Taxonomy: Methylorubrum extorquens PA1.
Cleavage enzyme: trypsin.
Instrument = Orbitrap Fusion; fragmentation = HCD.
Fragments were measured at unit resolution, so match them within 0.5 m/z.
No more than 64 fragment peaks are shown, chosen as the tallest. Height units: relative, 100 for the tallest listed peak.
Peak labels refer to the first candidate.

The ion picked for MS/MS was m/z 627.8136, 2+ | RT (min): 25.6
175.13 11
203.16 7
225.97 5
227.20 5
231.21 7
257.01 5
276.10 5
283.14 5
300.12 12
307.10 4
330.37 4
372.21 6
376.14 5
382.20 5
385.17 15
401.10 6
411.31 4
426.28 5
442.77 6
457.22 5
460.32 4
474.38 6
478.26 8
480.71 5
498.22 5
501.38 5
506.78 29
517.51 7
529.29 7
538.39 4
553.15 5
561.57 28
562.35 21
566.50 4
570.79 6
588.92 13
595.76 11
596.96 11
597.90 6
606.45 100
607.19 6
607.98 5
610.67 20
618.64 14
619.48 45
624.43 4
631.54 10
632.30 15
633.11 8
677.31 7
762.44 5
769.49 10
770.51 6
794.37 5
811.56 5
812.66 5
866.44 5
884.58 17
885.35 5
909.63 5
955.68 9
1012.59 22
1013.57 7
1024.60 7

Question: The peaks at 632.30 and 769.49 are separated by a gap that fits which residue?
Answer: Observed 137.19, residue mass 137.06, matched to histidine (H).

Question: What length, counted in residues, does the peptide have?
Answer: 12 residues long.

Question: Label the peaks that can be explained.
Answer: y1 at 175.13, y2 at 276.10, y4 at 460.32, y5 at 561.57, y6 at 632.30, y7 at 769.49, y7^2+ at 385.17, y8 at 884.58, y9 at 955.68, y9^2+ at 478.26, y10 at 1012.59, y10^2+ at 506.78, b3 at 300.12, y3-NH3 at 372.21, b3-NH3 at 283.14, b6-NH3 at 606.45, b7-NH3 at 677.31, precursor-H2O^2+ at 618.64, y6 13C at 633.11, y7 13C at 770.51, y10 13C at 1013.57

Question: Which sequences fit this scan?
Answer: (carb)-AQGADHATALTR, probability 0.90